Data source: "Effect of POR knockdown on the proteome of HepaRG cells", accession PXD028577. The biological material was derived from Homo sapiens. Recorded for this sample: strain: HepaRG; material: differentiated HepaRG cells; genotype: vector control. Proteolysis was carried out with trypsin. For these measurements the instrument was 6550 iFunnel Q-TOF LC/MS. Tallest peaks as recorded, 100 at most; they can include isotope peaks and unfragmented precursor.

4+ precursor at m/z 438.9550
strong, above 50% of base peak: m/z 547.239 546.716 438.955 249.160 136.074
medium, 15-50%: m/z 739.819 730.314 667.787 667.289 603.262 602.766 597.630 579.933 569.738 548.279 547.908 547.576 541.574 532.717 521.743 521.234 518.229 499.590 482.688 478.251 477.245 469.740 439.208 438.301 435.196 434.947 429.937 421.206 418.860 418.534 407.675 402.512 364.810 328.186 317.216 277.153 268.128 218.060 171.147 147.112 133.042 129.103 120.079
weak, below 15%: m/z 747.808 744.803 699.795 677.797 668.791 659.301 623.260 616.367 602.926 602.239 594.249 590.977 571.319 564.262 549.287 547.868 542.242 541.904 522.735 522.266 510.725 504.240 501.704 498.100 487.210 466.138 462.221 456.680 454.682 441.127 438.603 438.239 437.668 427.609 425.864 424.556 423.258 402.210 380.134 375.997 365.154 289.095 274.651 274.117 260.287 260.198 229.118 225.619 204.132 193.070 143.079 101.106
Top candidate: LYSNAYLNDLAGC(+57.02)IK with a potassium ion in place of a proton (+37.956 Da); the site is not settled [0.90]
Organism: Homo sapiens; Measured neutral mass: 1751.791 Da
Annotation:
101.106	K immonium
133.042	C(cam) immonium
136.074	Y immonium
147.112	y1
249.160	a2
260.198	y2
274.651	y5 2+
277.153	b2
289.095	internal-AGC(+57.02)
402.210	y3-H2O
407.675	y7 2+
438.955	precursor 4+
439.208	precursor 4+ 13C
477.245	y4
478.251	y4 13C
521.234	y9 2+
548.279	y5
549.287	y5 13C
594.249	y10-NH3 2+
602.766	y10 2+
730.314	y13-NH3 2+